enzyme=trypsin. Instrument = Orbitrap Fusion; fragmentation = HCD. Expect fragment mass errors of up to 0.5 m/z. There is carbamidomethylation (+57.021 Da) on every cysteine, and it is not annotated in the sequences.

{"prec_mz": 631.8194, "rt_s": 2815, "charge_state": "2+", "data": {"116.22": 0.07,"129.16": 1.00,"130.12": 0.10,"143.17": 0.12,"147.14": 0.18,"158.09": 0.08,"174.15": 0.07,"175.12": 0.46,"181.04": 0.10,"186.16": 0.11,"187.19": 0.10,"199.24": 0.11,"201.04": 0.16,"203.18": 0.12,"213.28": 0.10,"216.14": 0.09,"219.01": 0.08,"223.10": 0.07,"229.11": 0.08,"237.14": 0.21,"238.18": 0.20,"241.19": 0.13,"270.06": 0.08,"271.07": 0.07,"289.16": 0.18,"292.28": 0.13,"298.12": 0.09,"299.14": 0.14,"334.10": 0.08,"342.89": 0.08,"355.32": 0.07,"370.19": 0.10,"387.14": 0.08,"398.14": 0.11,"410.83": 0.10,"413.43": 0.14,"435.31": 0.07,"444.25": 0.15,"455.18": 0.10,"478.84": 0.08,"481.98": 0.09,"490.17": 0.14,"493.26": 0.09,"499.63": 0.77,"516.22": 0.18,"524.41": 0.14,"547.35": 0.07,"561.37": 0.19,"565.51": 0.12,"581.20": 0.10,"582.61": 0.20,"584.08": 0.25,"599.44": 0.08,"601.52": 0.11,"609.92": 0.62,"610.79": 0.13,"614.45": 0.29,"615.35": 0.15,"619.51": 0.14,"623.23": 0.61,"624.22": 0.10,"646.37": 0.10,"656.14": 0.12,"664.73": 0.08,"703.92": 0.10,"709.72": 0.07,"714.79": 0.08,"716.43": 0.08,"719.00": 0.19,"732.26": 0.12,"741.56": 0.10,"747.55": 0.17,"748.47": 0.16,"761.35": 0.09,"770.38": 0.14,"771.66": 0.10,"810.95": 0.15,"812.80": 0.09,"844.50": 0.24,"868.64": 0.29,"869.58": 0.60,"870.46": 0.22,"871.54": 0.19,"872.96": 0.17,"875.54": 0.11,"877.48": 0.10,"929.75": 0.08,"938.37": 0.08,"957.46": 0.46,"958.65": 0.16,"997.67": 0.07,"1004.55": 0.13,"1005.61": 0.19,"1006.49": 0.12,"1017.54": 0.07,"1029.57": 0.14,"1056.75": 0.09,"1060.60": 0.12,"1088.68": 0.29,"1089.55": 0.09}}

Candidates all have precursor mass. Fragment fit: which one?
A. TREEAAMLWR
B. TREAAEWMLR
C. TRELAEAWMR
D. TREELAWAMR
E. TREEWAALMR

The answer is E. Matched b and y ion counts: 7 for A, 6 for B, 8 for C, 9 for D and 12 for E.

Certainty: firm
Peak annotations: 623.23 precursor-18^2 | 175.12 y1 | 957.46 b8 | 1088.68 b9 | 844.50 b7 | 1005.61 y8 | 561.37 y5 | 516.22 b4 | 289.16 y2-17 | 747.55 y6 | 958.65 b8 13C | 490.17 y4 | 241.19 b2-17 | 1006.49 y8 13C | 370.19 b3-17 | 1089.55 b9 13C | 387.14 b3